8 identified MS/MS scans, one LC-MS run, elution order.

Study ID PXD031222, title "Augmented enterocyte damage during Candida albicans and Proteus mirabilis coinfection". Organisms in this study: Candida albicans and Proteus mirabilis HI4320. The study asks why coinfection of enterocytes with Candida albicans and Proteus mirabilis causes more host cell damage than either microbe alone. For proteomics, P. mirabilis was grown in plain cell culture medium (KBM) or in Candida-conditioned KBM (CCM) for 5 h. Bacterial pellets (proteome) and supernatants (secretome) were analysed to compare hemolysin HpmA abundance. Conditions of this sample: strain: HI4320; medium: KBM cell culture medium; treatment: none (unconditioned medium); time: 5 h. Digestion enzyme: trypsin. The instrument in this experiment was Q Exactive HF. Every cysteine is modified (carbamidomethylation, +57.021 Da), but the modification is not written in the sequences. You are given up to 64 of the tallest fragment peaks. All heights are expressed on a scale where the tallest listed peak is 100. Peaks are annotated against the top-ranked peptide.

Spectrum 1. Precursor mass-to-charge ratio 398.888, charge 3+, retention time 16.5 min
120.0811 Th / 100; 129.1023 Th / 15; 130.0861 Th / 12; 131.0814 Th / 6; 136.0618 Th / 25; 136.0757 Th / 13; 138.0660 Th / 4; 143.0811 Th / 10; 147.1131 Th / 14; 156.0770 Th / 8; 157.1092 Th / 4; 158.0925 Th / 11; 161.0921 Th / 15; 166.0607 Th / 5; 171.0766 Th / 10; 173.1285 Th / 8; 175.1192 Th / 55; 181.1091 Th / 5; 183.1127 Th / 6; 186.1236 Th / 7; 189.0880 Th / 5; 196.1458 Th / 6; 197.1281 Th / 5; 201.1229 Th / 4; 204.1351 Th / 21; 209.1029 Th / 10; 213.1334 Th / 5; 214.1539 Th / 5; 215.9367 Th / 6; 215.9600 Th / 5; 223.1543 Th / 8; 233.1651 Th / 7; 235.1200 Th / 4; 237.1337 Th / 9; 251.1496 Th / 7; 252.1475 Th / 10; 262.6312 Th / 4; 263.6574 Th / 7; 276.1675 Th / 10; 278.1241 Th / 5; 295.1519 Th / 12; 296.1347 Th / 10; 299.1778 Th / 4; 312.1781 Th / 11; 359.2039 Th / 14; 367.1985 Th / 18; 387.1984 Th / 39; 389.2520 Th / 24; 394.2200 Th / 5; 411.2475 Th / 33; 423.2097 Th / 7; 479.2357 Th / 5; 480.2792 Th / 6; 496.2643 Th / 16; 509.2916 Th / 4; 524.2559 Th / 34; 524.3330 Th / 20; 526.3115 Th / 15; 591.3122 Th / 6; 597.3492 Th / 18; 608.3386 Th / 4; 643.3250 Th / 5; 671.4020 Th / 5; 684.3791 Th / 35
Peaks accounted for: F immonium = 120.0811, y1-H2O = 157.1092, y1-NH3 = 158.0925, y1 = 175.1192, int. VH = 237.1337, b4++ = 262.6312, y2-NH3 = 295.1519, y2 = 312.1781, a3 = 359.2039, b3 = 387.1984, y3-NH3 = 394.2200, y3 = 411.2475, a4 = 496.2643, b4 = 524.2559, y4 = 524.3330, y5 = 671.4020
Proposed sequence: RTEHFIVHR
Estimated probability: 0.99
Other possibilities: -
Monoisotopic mass: 1193.6418 Da
Explained intensity: 45%
Bond coverage: 6 of 8
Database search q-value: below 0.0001
Likely interfering peptide: ISAHLTR [z=2] - b2 = 201.1229, y2 = 276.1675, y3 = 389.2520, y4 = 526.3115, y5 = 597.3492, y6 = 684.3791

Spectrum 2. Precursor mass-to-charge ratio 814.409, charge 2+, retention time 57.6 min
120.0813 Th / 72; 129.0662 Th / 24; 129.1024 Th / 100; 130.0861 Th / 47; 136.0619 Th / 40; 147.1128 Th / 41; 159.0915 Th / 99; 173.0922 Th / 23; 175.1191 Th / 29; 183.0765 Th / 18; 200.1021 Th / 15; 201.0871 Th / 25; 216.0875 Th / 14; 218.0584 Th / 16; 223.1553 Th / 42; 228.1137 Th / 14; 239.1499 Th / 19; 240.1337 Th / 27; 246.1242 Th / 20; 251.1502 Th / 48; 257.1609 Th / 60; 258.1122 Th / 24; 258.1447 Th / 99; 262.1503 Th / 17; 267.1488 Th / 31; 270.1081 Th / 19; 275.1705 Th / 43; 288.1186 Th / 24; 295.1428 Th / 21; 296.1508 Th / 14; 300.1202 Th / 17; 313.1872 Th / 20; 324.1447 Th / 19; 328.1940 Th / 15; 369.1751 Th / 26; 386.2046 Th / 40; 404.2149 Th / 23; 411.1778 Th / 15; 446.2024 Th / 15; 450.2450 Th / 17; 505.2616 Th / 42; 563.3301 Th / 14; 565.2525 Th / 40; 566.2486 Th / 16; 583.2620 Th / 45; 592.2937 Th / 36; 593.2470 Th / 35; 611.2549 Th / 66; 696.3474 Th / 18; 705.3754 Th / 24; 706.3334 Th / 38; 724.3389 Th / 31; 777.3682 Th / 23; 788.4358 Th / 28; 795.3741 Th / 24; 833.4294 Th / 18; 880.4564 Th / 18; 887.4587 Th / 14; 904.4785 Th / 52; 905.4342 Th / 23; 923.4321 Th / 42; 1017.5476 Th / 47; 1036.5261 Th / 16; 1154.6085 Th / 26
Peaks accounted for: y1-H2O = 129.1024, y1-NH3 = 130.0861, y1 = 147.1128, W immonium = 159.0915, a2 = 173.0922, b2-H2O = 183.0765, int. AQ = 200.1021, b2 = 201.0871, int. HL-CO = 223.1553, int. HL = 251.1502, y2-H2O = 257.1609, y2-NH3 = 258.1447, b3-H2O = 270.1081, y2 = 275.1705, b3 = 288.1186, int. WH-CO = 296.1508, int. LAQ = 313.1872, int. WH = 324.1447, y3-H2O = 386.2046, y3 = 404.2149, int. SWH = 411.1778, int. HLAQ = 450.2450, y4 = 505.2616, a5 = 583.2620, y5 = 592.2937, b5-H2O = 593.2470, b5 = 611.2549, a6 = 696.3474, y6 = 705.3754, b6-H2O = 706.3334, b6 = 724.3389, b7-H2O = 777.3682, b7 = 795.3741, y7 = 833.4294, y8-NH3 = 887.4587, y8 = 904.4785, b8-H2O = 905.4342, b8 = 923.4321, y9 = 1017.5476, b9 = 1036.5261, y10 = 1154.6085
Proposed sequence: EASWHLAQLSTEQK
Estimated probability: 0.99
Other possibilities: -
Monoisotopic mass: 1626.8002 Da
Explained intensity: 73%
Bond coverage: 12 of 13
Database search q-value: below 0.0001

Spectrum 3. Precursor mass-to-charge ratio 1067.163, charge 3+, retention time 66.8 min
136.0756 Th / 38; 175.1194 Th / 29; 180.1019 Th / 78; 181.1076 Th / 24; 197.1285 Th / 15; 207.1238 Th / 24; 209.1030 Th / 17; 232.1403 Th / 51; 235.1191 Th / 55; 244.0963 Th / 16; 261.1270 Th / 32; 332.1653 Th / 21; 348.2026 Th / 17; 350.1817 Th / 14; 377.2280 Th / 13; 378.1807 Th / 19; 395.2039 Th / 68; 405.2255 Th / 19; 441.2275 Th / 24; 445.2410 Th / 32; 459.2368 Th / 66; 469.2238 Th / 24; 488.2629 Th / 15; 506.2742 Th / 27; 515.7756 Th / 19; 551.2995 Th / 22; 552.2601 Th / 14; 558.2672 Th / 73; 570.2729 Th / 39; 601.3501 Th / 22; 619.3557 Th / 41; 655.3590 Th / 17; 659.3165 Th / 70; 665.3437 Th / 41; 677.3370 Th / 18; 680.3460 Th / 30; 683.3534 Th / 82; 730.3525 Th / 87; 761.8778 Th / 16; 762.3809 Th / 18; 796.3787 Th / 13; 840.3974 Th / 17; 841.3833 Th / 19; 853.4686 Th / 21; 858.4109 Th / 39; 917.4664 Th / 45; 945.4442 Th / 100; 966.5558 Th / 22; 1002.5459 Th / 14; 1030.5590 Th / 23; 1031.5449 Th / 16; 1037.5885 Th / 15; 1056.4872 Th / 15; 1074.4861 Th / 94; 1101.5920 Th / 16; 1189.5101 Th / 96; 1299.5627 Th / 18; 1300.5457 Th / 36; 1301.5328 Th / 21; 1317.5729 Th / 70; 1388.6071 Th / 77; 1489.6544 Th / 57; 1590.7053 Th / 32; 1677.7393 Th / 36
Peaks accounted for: Y immonium = 136.0756, y1 = 175.1194, int. AH-CO = 181.1076, b2-CH4SO = 197.1285, int. PH-CO = 207.1238, int. AH = 209.1030, y2 = 232.1403, int. PH = 235.1191, b2 = 261.1270, b3 = 332.1653, int. LPH = 348.2026, y3-NH3 = 378.1807, y3 = 395.2039, b4-CH4SO = 405.2255, a4 = 441.2275, b8++ = 459.2368, b4 = 469.2238, b5-CH4SO = 506.2742, b9++ = 515.7756, b10++ = 551.2995, b5-H2O = 552.2601, y4 = 558.2672, b5 = 570.2729, b6-CH4SO = 619.3557, a6 = 655.3590, y5 = 659.3165, b6-H2O = 665.3437, b13++ = 680.3460, b6 = 683.3534, y6 = 730.3525, b14++ = 761.8778, b14++ isotope = 762.3809, y7-H2O = 840.3974, y7-NH3 = 841.3833, b8-CH4SO = 853.4686, y7 = 858.4109, b8 = 917.4664, y8 = 945.4442, b9-CH4SO = 966.5558, b9 = 1030.5590, b10-CH4SO = 1037.5885, y9 = 1074.4861, b10 = 1101.5920, y10 = 1189.5101, y11-H2O = 1299.5627, y11-NH3 = 1300.5457, y11 = 1317.5729, y12 = 1388.6071, y13 = 1489.6544, y14 = 1590.7053, y15 = 1677.7393
Proposed sequence: LM[+15.9949]AHTLPHIASGNYSTTAQDESQATYYGR
Estimated probability: 0.99
Other possibilities: -
Monoisotopic mass: 3198.4676 Da
Explained intensity: 87%
Bond coverage: 24 of 28
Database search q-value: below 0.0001

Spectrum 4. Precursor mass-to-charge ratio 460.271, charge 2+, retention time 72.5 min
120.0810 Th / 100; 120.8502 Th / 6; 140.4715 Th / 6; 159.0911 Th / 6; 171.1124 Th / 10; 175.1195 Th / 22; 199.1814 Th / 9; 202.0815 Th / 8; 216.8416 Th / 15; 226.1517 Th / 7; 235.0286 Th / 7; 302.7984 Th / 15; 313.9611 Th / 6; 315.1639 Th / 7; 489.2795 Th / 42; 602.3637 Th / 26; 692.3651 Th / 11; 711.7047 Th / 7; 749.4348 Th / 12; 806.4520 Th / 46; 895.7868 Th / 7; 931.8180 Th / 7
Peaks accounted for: F immonium = 120.0810, b2 = 171.1124, y1 = 175.1195, int. SN = 202.0815, y4 = 489.2795, y5 = 602.3637, y6 = 749.4348, y7 = 806.4520
Proposed sequence: IGFLSNIR
Estimated probability: 0.99
Other possibilities: -
Monoisotopic mass: 918.5287 Da
Explained intensity: 70%
Bond coverage: 5 of 7
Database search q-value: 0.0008

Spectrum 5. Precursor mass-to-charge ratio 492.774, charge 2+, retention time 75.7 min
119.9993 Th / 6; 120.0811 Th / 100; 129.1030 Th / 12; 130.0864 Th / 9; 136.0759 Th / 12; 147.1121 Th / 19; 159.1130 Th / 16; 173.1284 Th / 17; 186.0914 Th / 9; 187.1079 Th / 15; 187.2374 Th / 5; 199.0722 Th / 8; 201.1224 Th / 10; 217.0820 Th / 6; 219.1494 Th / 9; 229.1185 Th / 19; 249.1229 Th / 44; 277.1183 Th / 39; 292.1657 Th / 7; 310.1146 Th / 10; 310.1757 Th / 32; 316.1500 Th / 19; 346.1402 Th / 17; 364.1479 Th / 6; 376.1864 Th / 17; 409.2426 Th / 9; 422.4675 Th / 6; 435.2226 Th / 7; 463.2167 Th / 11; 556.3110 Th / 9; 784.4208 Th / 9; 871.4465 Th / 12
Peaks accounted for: F immonium = 120.0811, y1-H2O = 129.1030, y1-NH3 = 130.0864, Y immonium = 136.0759, y1 = 147.1121, int. SV-CO = 159.1130, a2 = 173.1284, int. SV = 187.1079, b2 = 201.1224, int. VE = 229.1185, int. EF-CO = 249.1229, int. EF = 277.1183, y2-H2O = 292.1657, y2 = 310.1757, int. SVE = 316.1500, int. VEF = 376.1864, y3 = 409.2426, int. SVEF = 463.2167, y4 = 556.3110, y6 = 784.4208, y7 = 871.4465
Proposed sequence: LSVEFVYK
Estimated probability: 0.99
Other possibilities: -
Monoisotopic mass: 983.5328 Da
Explained intensity: 83%
Bond coverage: 6 of 7
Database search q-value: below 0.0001

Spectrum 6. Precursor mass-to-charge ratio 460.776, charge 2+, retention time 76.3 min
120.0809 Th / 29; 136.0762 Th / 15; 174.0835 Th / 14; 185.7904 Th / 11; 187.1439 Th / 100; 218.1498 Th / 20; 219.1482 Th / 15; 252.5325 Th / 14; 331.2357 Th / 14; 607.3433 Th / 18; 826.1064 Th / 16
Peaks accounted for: F immonium = 120.0809, a2 = 187.1439, y2 = 218.1498, y3 = 331.2357, y5 = 607.3433
Proposed sequence: TLVFELAK
Estimated probability: 0.90
Other possibilities: -
Monoisotopic mass: 919.5379 Da
Explained intensity: 68%
Bond coverage: 3 of 7
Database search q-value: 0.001

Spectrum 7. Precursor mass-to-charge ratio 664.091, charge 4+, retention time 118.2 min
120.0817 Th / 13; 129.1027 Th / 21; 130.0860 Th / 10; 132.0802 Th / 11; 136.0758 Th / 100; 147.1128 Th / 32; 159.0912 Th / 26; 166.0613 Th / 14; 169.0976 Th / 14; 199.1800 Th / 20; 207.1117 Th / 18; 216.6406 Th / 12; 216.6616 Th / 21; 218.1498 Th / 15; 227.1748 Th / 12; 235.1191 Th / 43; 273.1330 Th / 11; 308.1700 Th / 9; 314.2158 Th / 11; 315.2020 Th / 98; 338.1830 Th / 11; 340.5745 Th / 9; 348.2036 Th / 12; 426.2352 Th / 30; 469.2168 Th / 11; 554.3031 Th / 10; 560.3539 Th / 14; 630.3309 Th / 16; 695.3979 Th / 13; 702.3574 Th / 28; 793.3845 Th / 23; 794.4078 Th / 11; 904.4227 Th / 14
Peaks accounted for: y1-H2O = 129.1027, y1-NH3 = 130.0860, Y immonium = 136.0758, y1 = 147.1128, W immonium = 159.0912, int. PA = 169.0976, int. LL-CO = 199.1800, a2 = 207.1117, y2 = 218.1498, int. LL = 227.1748, int. PH = 235.1191, int. GLH = 308.1700, y3 = 315.2020, b6++ = 348.2036, y4-H2O = 426.2352, b4 = 469.2168, int. PHLLV = 560.3539, y5 = 630.3309, b6 = 695.3979, y6 = 793.3845, y7-NH3 = 904.4227
Proposed sequence: AYPHLLVTTGLHDSQVQYWEPAK
Estimated probability: 0.90
Other possibilities: -
Monoisotopic mass: 2652.3336 Da
Explained intensity: 77%
Bond coverage: 7 of 22
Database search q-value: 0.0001

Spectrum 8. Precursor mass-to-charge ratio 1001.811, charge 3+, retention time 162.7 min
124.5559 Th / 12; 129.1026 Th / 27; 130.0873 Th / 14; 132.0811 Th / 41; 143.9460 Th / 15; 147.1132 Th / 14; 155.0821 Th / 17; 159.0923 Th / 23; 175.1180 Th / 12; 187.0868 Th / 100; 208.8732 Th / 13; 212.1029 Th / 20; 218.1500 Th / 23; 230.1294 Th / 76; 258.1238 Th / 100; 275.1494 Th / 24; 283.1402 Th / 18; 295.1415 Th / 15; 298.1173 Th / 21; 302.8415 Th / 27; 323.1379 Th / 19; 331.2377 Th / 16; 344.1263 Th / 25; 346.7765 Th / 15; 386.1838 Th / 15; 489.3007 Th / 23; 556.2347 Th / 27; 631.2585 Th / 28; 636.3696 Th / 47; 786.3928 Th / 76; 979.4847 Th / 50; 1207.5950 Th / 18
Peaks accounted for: y1-H2O = 129.1026, y1-NH3 = 130.0873, y1 = 147.1132, int. PG = 155.0821, W immonium = 159.0923, int. PGG = 212.1029, y2 = 218.1500, a2 = 230.1294, b2 = 258.1238, int. QPG = 283.1402, y3 = 331.2377, int. PMD = 344.1263, b3 = 386.1838, y5 = 489.3007, y6 = 636.3696, y9 = 979.4847, y11 = 1207.5950
Proposed sequence: AWQPGGAGTDFLTEDHLDLPMDFGTIAK
Estimated probability: 0.90
Other possibilities: -
Monoisotopic mass: 3002.4120 Da
Explained intensity: 54%
Bond coverage: 9 of 27
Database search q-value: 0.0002